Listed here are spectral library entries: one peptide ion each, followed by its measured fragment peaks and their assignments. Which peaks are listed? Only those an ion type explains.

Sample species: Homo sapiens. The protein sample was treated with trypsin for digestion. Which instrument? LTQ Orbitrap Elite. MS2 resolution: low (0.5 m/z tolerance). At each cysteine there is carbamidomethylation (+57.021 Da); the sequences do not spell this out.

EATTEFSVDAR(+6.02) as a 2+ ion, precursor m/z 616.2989
252.05; 109 = y2
367.17; 491 = y3
368.12; 89 = y3 isotope
385.14; 97 = b4-H2O
403.21; 71 = b4
466.16; 211 = y4 or y8++
516.27; 182 = y9++
532.22; 212 = b5
553.32; 497 = y5
554.26; 201 = y5 isotope
607.25; 999 = precursor-H2O++
661.23; 294 = b6-H2O
662.31; 83 = b6-H2O isotope
679.32; 92 = b6
700.39; 777 = y6
701.41; 233 = y6 isotope
829.47; 343 = y7
830.36; 133 = y7 isotope
930.48; 181 = y8
931.59; 58 = y8 isotope
980.49; 44 = b9
1014.54; 49 = y9-NH3
1031.51; 124 = y9
Confidence: 99%

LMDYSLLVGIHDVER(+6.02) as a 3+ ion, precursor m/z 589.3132
217.09; 47 = a2
245.11; 29 = b2
360.19; 22 = b3
416.25; 24 = y7++
522.44; 37 = y9++
524.44; 27 = y4
622.62; 94 = y11++
704.22; 108 = y12++
761.66; 999 = y13++
827.21; 144 = y14++
831.67; 26 = y7
832.67; 12 = y7 isotope
Confidence: 99%

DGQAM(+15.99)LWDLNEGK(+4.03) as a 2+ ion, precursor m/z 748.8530
301.07; 78 = b3
372.07; 125 = b4
451.20; 275 = y4
502.15; 116 = b5-NH3
519.18; 149 = b5
564.29; 189 = y5
614.30; 132 = b6-H2O
632.26; 362 = b6
679.36; 773 = y6
739.56; 949 = precursor-H2O++
800.35; 201 = b7-H2O
818.37; 476 = b7
819.38; 155 = b7 isotope
865.47; 999 = y7
866.51; 250 = y7 isotope
933.45; 152 = b8
978.56; 638 = y8
1046.55; 235 = b9
1125.56; 383 = y9
1126.54; 99 = y9 isotope
1160.52; 101 = b10
1196.66; 369 = y10
1197.65; 110 = y10 isotope
1289.55; 145 = b11
Confidence: 99%

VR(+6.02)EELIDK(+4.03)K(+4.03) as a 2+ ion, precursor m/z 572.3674
265.25; 61 = y2-H2O
283.16; 182 = y2
391.16; 53 = b3
398.21; 57 = y3
522.96; 438 = y8++
633.43; 72 = b5
746.40; 214 = b6
747.54; 111 = b6 isotope
861.45; 999 = b7
862.45; 403 = b7 isotope
993.55; 257 = b8
994.62; 118 = b8 isotope
Confidence: 85%
Next best: VER(+6.02)ELIDK(+4.03)K(+4.03) (confidence 10%)

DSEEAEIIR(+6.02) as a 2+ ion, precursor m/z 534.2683
175.04; 21 = a2
181.08; 54 = y1
203.03; 21 = b2
277.12; 22 = y2-NH3
294.19; 93 = y2
314.10; 81 = b3-H2O
332.13; 30 = b3
407.33; 117 = y3
433.40; 80 = y7++
461.08; 171 = b4
476.90; 400 = y8++
525.02; 999 = precursor-H2O++
607.40; 211 = y5
736.49; 158 = y6
774.38; 115 = b7
865.53; 64 = y7
887.42; 67 = b8
Confidence: 99%

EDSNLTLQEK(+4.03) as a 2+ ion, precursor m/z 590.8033
226.98; 41 = b2-H2O
245.19; 35 = b2
262.12; 37 = y2-H2O
280.09; 106 = y2
314.06; 35 = b3-H2O
390.24; 69 = y3-H2O
408.16; 203 = y3
428.13; 170 = b4-H2O
521.37; 391 = y4
541.23; 598 = b5-H2O
581.70; 999 = precursor-H2O++
622.37; 940 = y5
623.36; 98 = y5 isotope
642.27; 199 = b6-H2O
735.49; 177 = y6
755.44; 70 = b7-H2O
849.54; 57 = y7
901.45; 42 = b8
936.56; 126 = y8
1012.50; 50 = b9-H2O
1030.53; 30 = b9
Confidence: 99%